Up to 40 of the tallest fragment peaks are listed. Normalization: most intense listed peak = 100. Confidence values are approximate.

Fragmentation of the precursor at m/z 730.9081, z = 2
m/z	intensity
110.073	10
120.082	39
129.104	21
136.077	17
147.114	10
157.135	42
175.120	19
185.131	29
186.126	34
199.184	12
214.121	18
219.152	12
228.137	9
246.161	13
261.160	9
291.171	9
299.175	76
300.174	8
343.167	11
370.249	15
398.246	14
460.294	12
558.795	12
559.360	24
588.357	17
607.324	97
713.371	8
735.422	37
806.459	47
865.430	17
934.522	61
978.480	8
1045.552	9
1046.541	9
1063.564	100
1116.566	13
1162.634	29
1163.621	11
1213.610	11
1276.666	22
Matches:
1. AINVEQAFQTIAR, probability 99%
Mods: none; Theoretical neutral mass: 1459.7783 Da; Precursor error: +16.0 ppm; Matched intensity: 68%; Cleavages seen: 10 of 12; Source protein: Ras-related protein Rab-7a (RAB7A, P51149); Location: 159-171; Protein's organism: Homo sapiens; Precursor neutral mass: 1459.802 Da
Fragment assignments:
175.12 → y1
246.16 → y2
460.29 → y4
588.36 → y5
735.42 → y6
806.46 → y7
934.52 → y8
1063.56 → y9
1162.63 → y10
1276.67 → y11
185.13 → b2
299.18 → b3
398.25 → b4
1045.55 → y9-H2O
1046.54 → y9-NH3
157.14 → a2
370.25 → a4
186.13 → internal NV-CO
214.12 → internal NV
228.14 → internal IN
343.17 → internal NVE
120.08 → immonium F

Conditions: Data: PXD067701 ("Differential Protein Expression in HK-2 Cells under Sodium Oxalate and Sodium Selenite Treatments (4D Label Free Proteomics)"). Taxon: Homo sapiens. Sample conditions: strain: HK-2; material: cells. Enzymatic digestion was performed using trypsin. How were the spectra acquired? On Q Exactive, using HCD.